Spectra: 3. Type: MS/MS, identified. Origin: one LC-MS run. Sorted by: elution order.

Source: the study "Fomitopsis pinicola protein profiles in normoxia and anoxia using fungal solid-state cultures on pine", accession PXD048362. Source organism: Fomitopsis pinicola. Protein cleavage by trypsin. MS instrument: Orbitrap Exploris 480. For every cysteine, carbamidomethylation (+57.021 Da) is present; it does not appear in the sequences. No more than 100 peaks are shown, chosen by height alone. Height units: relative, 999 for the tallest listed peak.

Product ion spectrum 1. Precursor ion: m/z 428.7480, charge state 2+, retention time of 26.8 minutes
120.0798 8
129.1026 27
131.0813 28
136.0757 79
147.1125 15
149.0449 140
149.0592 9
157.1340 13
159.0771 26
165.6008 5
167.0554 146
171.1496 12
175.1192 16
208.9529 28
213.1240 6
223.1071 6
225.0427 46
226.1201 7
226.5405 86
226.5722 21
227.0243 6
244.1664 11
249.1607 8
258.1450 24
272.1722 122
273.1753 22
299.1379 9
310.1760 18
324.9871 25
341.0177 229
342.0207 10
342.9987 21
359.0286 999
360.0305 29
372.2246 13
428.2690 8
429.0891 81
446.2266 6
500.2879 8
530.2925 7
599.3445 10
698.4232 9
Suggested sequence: SAVVIDPR
Certainty: highly likely, 90%
Modified residues: none | Mass error: +0.0 ppm | From protein: Aldehyde dehydrogenase (FOMPIDRAFT_1055749, S8F429) | Precursor neutral mass: 855.481 Da
Labelled peaks: 131.0813 a2; 159.0771 b2; 175.1192 y1; 258.1450 b3; 272.1722 y2; 273.1753 y2 isotope; 500.2879 y4; 698.4232 y6

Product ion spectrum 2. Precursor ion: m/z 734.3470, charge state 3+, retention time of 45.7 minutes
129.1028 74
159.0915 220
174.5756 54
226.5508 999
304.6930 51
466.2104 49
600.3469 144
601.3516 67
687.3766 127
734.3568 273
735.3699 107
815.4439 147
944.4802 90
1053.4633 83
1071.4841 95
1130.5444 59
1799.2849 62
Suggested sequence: EAQHELFSEWEQSPEKAR
Certainty: highly likely, 90%
Modified residues: none | Mass error: +0.3 ppm | From protein: Glucose-methanol-choline oxidoreductase N-terminal domain-containing protein (FOMPIDRAFT_1030775, S8FNA5) | Precursor neutral mass: 2200.019 Da
Labelled peaks: 159.0915 immonium W; 466.2104 b4; 600.3469 y5; 601.3516 y5 isotope; 687.3766 y6; 815.4439 y7; 944.4802 y8; 1053.4633 b9-H2O; 1071.4841 b9; 1130.5444 y9

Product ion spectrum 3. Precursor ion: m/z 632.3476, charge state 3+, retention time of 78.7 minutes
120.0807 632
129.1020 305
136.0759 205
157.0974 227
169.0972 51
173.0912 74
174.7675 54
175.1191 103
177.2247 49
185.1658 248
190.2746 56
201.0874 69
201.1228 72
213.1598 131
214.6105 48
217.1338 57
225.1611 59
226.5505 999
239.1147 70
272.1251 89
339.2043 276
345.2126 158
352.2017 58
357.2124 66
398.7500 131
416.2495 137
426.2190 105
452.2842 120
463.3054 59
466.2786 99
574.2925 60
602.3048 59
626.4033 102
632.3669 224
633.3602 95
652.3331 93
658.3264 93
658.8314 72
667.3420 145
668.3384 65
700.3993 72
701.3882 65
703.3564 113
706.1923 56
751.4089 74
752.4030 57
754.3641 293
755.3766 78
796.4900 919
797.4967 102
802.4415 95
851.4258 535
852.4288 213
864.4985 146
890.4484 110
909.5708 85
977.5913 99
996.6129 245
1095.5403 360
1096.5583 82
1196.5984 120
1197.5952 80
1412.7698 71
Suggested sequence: VLAEAADTFILVADYRK
Certainty: highly likely, 90%
Modified residues: none | Mass error: +0.5 ppm | Precursor neutral mass: 1894.021 Da
Labelled peaks: 120.0807 immonium F; 129.1020 y1-H2O; 136.0759 immonium Y; 185.1658 a2; 213.1598 b2; 466.2786 y3; 652.3331 y5; 751.4089 y6; 864.4985 y7; 977.5913 y8